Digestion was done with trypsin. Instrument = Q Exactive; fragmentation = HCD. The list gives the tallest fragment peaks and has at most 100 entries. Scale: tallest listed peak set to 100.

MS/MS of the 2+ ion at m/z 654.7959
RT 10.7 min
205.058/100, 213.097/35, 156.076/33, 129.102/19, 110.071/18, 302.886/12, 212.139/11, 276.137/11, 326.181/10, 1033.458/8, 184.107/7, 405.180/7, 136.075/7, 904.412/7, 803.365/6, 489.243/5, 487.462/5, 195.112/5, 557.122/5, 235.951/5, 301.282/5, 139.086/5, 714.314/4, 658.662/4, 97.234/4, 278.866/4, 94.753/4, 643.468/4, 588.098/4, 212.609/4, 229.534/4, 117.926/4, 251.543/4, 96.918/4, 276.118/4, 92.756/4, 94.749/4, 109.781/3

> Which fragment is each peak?
156.076: y1, 213.097: y2, 326.181: y3, 489.243: y4, 803.365: y7, 904.412: y8, 1033.458: y9, 276.137: b2, 405.180: b3, 714.314: y6-H2O, 212.139: b2-CH4SO, 110.071: imm(H), 136.075: imm(Y)

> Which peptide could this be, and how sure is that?
M[+15.9949]KETAENYLGH
Assignment confidence: 99%